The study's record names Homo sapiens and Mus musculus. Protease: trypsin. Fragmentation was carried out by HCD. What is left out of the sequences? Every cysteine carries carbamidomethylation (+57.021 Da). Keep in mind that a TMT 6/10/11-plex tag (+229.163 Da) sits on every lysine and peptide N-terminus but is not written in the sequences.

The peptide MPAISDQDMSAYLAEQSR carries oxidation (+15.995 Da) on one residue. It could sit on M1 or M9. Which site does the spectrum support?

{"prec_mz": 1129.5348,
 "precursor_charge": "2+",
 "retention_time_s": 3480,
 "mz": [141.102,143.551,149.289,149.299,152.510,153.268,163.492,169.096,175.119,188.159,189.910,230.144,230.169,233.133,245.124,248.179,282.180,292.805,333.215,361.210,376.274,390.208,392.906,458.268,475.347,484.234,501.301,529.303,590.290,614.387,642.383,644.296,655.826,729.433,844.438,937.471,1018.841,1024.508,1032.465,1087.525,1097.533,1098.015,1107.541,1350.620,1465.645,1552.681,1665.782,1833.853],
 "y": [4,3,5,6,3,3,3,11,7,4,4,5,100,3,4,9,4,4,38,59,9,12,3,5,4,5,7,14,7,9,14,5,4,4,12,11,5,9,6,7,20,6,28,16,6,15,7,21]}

The site is M9, and the peptide is written MPAISDQDM[+15.9949]SAYLAEQSR. There is a fit between b1 at 361.210, b3 at 529.303 and b4 at 642.383 and M9, and none between b1 at 361.210, b3 at 529.303 and b4 at 642.383 and M1.

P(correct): 0.99
Interpreted peaks: 175.119 is y1 | 390.208 is y3 | 590.290 is y5 | 937.471 is y8 | 1024.508 is y9 | 361.210 is b1 | 458.268 is b2 | 529.303 is b3 | 642.383 is b4 | 844.438 is b6 | 1087.525 is b8 | 245.124 is y2-NH3 | 1107.541 is y10-CH4SO | 1350.620 is y12-CH4SO | 1465.645 is y13-CH4SO | 1552.681 is y14-CH4SO | 1833.853 is y17-CH4SO | 333.215 is a1 | 501.301 is a3 | 614.387 is a4 | 1097.533 is precursor-CH4SO++ | 282.180 is internal PAI | 230.169 is intact tag